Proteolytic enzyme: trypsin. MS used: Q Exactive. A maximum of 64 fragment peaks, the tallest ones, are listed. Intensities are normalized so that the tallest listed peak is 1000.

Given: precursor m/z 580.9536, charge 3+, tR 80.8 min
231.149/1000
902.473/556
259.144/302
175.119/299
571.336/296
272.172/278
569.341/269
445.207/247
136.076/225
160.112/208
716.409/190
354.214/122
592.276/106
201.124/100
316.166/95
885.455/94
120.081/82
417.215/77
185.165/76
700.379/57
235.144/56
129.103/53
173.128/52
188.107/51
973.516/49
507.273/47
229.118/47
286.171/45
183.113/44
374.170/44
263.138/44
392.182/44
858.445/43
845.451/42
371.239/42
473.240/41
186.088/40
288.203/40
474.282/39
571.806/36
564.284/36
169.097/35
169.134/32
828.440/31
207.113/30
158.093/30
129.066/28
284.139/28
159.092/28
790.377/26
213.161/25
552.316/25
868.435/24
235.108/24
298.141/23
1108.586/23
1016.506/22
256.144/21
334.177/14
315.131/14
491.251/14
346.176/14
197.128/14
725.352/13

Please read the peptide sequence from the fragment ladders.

The 3+ precursor at m/z 580.9536 corresponds to a neutral mass of 1739.839 Da.

The y ladder begins at 19.018 (water plus a proton) and is read from the C-terminus:
y1 175.119: +156.101 = R
y2 288.203: +113.084 = L/I
y3 474.282: +186.079 = W
y4 571.336: +97.054 = P
y5 700.379: +129.043 = E
y6 828.440: +128.061 = Q
y7 885.455: +57.015 = G
y8 1016.506: +131.051 = M
The whole peptide (MH+) lies 724.34 above the last y ion, matching a stretch that the mass alone does not identify

Start at 1.007 (a proton) and follow the b series from the N-terminus:
b2 229.118: +228.111 = possibly D + L/I, or E + V, or M + P (order not shown)
b3 392.182: +163.064 = Y
b4 491.251: +99.069 = V
b6 725.352: +234.101 = possibly A + Y, or F + S, or H + P (order not shown)

That gives <gap 228.111>YV<gap 234.101>MGQEPWLR; these steps do not settle the rest. Read L as L or I.

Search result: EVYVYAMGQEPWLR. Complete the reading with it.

The gap of 228.111 is EV, calculated 228.111.
The gap of 234.101 is YA, calculated 234.100.
Calculated mass 1739.834 Da; observed 1739.839 Da.

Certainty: 99%
Interpreted peaks: y(1)+ = 175.119; y(2)+ = 288.203; y(3)+ = 474.282; y(4)+ = 571.336; y(4)++ = 286.171; y(5)+ = 700.379; y(6)+ = 828.440; y(7)+ = 885.455; y(8)+ = 1016.506; b(2)+ = 229.118; b(3)+ = 392.182; b(4)+ = 491.251; b(6)+ = 725.352; y(1)-NH3+ = 158.093; y(7)-NH3+ = 868.435; b(3)-H2O+ = 374.170; b(4)-H2O+ = 473.240; a(2)+ = 201.124; int GQE = 315.131; int VYA = 334.177; immonium Y = 136.076; immonium W = 159.092